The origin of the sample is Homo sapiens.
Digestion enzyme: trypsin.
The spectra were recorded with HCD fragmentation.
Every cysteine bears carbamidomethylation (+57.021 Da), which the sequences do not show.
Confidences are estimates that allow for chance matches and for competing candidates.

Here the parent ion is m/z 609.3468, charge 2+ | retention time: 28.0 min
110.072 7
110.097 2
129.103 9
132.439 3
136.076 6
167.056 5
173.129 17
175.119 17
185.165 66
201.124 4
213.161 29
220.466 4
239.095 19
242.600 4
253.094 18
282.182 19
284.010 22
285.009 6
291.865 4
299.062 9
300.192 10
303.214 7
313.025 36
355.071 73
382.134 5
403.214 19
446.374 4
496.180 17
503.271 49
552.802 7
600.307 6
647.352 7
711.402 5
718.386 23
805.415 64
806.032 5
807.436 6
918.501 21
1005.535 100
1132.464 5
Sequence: LVSLSAQSEKR, near certain
Modified residues: none
Mass error: +1.2 ppm
Share of listed intensity explained: 62%
Backbone bonds with an ion: 8 of 10
Taxon: Homo sapiens
Residues the ladder does not order: Q7-E9
Labelled peaks: 173.129 = internal SL-CO, 175.119 = y1, 185.165 = a2, 201.124 = internal SL, 213.161 = b2, 282.182 = b3-H2O, 300.192 = b3, 303.214 = y2, 403.214 = y7++, 503.271 = y9++, 552.802 = y10++, 647.352 = y5, 718.386 = y6, 805.415 = y7, 918.501 = y8, 1005.535 = y9